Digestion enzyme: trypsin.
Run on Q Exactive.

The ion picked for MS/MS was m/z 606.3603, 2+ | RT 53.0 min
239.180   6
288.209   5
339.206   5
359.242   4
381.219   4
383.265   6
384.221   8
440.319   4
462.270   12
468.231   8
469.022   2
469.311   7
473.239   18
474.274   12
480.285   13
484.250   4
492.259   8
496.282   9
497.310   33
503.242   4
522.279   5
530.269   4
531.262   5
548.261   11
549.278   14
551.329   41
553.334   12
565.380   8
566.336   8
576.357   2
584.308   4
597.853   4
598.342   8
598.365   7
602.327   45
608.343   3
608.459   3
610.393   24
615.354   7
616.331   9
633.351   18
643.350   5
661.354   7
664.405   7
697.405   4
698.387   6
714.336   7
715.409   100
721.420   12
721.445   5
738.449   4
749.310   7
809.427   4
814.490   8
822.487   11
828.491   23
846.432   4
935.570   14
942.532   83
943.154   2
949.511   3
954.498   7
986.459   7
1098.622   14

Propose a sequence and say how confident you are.
IGVNIIQN[Deamidated]ALR
Est. probability: 98%

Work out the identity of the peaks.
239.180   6 unknown
288.209   5 unknown
339.206   5 unknown
359.242   4 y3
381.219   4 unknown
383.265   6 unknown
384.221   8 b4
440.319   4 unknown
462.270   12 unknown
468.231   8 unknown
469.022   2 unknown
469.311   7 a5
473.239   18 unknown
474.274   12 y4
480.285   13 b5-NH3
484.250   4 unknown
492.259   8 unknown
496.282   9 unknown
497.310   33 b5
503.242   4 unknown
522.279   5 unknown
530.269   4 unknown
531.262   5 unknown
548.261   11 unknown
549.278   14 unknown
551.329   41 unknown
553.334   12 unknown
565.380   8 unknown
566.336   8 unknown
576.357   2 unknown
584.308   4 unknown
597.853   4 p-NH3++
598.342   8 unknown
598.365   7 unknown
602.327   45 y5
608.343   3 unknown
608.459   3 unknown
610.393   24 b6
615.354   7 unknown
616.331   9 unknown
633.351   18 unknown
643.350   5 unknown
661.354   7 unknown
664.405   7 unknown
697.405   4 unknown
698.387   6 y6-NH3
714.336   7 unknown
715.409   100 y6
721.420   12 b7-NH3
721.445   5 unknown
738.449   4 b7
749.310   7 unknown
809.427   4 unknown
814.490   8 unknown
822.487   11 unknown
828.491   23 y7
846.432   4 unknown
935.570   14 unknown
942.532   83 y8
943.154   2 unknown
949.511   3 unknown
954.498   7 unknown
986.459   7 unknown
1098.622   14 y10

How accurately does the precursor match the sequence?
+2.2 ppm, based on a calculated m/z of 606.3590.

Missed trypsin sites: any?
The peptide contains none.